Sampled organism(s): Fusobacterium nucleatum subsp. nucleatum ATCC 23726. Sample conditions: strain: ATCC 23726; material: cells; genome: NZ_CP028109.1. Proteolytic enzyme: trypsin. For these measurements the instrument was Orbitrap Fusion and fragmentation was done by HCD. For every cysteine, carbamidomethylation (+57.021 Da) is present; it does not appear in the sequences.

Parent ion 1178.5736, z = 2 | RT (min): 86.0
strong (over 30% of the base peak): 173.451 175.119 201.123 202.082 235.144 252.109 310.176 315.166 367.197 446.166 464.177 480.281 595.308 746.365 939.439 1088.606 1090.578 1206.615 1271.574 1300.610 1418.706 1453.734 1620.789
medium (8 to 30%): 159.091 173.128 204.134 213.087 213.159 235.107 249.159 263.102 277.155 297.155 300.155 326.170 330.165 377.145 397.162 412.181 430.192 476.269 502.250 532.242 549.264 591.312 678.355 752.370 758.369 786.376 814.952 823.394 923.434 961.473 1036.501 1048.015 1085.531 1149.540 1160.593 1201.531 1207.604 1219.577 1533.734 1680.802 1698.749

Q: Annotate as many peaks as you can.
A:
235.107: a2
263.102: b2
297.155: NSL-H2O internal
310.176: y2
315.166: NSL internal
367.197: y3
377.145: b3
430.192: DNSL internal
446.166: b4-H2O
464.177: b4
480.281: y4
595.308: y5
758.369: y6
823.394: b7
1418.706: y13
1533.734: y14
1680.802: y15

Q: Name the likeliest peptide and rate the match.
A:
#1 FDNSLVFDGKSTVSTYDIGYK (99%)

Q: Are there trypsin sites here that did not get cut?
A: 1, after K10.